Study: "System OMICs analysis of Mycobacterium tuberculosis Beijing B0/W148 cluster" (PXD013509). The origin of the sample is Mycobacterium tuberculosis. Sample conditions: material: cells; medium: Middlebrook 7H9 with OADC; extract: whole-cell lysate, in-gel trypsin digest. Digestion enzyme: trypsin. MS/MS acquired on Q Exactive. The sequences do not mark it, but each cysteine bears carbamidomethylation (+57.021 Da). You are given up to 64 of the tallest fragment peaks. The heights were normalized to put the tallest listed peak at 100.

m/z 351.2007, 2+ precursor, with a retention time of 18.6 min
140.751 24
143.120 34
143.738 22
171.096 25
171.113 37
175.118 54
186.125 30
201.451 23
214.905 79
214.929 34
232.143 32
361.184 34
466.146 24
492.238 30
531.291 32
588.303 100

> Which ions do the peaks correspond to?
* 588.303 = y6
* 175.118 = y1
* 171.113 = b2
* 143.120 = a2
* 361.184 = y3
* 232.143 = y2
* 531.291 = y5

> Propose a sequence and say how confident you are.
- LGGIEGR - probable, 95%

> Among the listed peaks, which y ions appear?
y1, y2, y3, y5 and y6.

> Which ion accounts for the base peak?
The peak at m/z 588.303 is the ion y6, which here means the last 6 residues (GGIEGR), charge 1+.

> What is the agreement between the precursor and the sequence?
Computed m/z 351.2007, giving +0.1 ppm error.